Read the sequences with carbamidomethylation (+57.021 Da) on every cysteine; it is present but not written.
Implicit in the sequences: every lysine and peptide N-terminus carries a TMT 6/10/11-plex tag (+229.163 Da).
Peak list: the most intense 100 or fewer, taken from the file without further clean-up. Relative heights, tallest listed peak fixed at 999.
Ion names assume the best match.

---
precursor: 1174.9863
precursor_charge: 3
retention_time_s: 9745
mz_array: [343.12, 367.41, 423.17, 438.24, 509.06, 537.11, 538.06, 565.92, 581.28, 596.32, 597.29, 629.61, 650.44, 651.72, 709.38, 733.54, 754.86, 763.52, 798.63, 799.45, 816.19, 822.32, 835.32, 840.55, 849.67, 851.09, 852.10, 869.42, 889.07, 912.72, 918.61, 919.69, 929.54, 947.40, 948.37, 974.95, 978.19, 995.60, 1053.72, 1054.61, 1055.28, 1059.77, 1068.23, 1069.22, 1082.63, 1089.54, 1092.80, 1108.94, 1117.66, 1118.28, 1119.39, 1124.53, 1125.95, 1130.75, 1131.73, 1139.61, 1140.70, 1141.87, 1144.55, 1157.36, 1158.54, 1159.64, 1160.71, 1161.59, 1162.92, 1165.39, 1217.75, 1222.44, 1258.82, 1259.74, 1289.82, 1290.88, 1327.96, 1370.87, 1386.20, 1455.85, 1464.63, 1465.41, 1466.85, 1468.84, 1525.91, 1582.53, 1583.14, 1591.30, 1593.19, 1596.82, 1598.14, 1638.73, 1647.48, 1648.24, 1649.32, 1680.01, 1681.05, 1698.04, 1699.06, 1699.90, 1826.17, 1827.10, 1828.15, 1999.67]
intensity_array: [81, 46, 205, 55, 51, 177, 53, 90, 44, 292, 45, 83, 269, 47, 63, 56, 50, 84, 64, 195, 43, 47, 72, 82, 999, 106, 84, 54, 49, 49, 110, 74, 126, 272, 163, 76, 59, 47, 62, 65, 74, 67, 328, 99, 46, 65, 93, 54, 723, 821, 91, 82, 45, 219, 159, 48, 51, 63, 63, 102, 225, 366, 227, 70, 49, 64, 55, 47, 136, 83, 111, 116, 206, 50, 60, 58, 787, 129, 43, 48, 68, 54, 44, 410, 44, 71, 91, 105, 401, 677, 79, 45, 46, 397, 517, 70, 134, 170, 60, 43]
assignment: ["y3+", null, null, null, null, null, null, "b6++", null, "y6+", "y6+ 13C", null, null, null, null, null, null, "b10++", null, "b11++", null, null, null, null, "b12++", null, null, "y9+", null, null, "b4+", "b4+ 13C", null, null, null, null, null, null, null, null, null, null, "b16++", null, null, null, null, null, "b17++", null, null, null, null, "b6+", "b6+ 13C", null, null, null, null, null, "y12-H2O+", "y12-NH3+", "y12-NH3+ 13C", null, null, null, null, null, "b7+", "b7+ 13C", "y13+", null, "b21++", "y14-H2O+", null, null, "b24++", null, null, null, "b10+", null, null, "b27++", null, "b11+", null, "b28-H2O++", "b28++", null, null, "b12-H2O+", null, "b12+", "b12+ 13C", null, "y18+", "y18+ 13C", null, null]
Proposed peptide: YPAKPDQPGLATPPGWVIPPLN(+0.98)GTPGVLPN (95%)
PTMs: deamidation on N22; Monoisotopic mass: 3521.9328 Da; Precursor error: +1.2 ppm; Matched intensity: 55%; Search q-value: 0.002; Protein: StAR-related lipid transfer protein (PAPYR_10573, A0ABQ8U8C8); Species: Paratrimastix pyriformis; Observed mass: 3521.937 Da; Order not fixed by the main ion series: Y1-K4, P5-D6, P8-L10, P13-W16, I18-L21, N22-T24, P25-V27, P29-N30

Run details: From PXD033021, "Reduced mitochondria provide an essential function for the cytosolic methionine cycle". Species: Paratrimastix pyriformis. Sample conditions: material: cells; tmt channels: differential centrifugation subcellular fractions (LOPIT). Proteolysis was carried out with trypsin. Fragmentation by CID; spectra measured on Orbitrap Fusion. Fragment tolerance: 0.5 m/z.